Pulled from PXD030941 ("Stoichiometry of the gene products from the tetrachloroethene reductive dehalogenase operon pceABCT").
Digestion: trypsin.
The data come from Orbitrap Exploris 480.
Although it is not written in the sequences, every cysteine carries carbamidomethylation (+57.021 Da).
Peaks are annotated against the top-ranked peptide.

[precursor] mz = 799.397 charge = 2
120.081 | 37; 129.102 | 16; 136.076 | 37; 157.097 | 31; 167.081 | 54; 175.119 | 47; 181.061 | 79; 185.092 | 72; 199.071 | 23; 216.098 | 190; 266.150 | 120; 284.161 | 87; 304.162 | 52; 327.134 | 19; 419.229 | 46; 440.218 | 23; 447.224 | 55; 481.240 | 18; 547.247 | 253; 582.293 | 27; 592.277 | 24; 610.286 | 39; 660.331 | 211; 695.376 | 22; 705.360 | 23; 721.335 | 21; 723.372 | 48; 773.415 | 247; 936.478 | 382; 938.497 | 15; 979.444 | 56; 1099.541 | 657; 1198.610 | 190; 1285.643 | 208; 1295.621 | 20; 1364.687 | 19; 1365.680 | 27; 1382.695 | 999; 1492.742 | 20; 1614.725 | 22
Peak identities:
136.076  Imm-Y
157.097  int PS-CO
167.081  int PS-H2O
175.119  y1
185.092  int PS
199.071  b2-NH3
216.098  b2
266.150  int PSV-H2O
284.161  int PSV
304.162  y2
327.134  int YY
440.218  int YYL
447.224  int PSVY
481.240  b5-H2O
547.247  y5
610.286  int PSVYY
660.331  y6
723.372  int PSVYYL
773.415  y7
936.478  y8
1099.541  y9
1198.610  y10
1285.643  y11
1364.687  y12-H2O
1365.680  y12-NH3
1382.695  y12
1492.742  y13-H2O
Candidates:
  SQPSVYYLIGGEER [99%]
Modified residues: none | Calculated mass: 1596.7784 Da | Matched intensity: 91% | Backbone bonds with an ion: 10 of 13 | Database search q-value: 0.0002 | Observed mass: 1596.779 Da | Termini: one end was not made by the enzyme